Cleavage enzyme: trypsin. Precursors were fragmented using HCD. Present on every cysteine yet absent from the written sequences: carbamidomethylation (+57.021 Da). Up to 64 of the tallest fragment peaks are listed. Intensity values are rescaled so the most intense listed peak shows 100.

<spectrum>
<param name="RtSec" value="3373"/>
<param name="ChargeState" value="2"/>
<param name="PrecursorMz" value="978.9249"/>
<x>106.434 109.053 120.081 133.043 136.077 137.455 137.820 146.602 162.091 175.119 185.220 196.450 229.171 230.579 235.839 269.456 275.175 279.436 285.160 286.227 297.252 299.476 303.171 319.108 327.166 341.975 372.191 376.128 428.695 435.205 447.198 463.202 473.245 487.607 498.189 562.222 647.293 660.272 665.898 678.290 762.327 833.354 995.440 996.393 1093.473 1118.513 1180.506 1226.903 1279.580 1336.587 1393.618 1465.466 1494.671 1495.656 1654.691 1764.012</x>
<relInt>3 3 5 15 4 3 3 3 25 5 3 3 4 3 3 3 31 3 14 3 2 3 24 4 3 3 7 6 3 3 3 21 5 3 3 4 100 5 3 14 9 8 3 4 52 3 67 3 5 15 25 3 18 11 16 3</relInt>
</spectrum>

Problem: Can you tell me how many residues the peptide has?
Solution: 17 amino acid residues.

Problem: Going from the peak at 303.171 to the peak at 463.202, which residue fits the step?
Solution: The observed gap, 160.031, agrees with the residue mass of cysteine (C) with carbamidomethylation, 160.031.

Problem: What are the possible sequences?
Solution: [Acetyl]-FLCTGGVSPYADPNTCR (prob. 0.90)

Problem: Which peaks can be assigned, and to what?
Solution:
120.081,imm(F)
133.043,imm(C(cam))
136.077,imm(Y)
162.091,a1
175.119,y1
275.175,a2
285.160,b2-H2O
303.171,b2
319.108,internal-CTG
376.128,internal-NTC
435.205,a3
463.202,b3
647.293,y5
660.272,b6-H2O
678.290,b6
762.327,y6
833.354,y7
1093.473,y9
1180.506,y10
1279.580,y11
1336.587,y12
1393.618,y13
1494.671,y14
1654.691,y15

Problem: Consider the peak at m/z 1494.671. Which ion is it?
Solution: m/z 1494.671 is y14: the last 14 residues (TGGVSPYADPNTCR), charge 1+.

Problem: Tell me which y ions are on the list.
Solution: y1, y5, y6, y7, y9, y10, y11, y12, y13, y14 and y15.

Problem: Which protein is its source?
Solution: Complement factor B (CFB, P00751), residues 680 to 696.

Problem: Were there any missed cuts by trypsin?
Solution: No site was missed.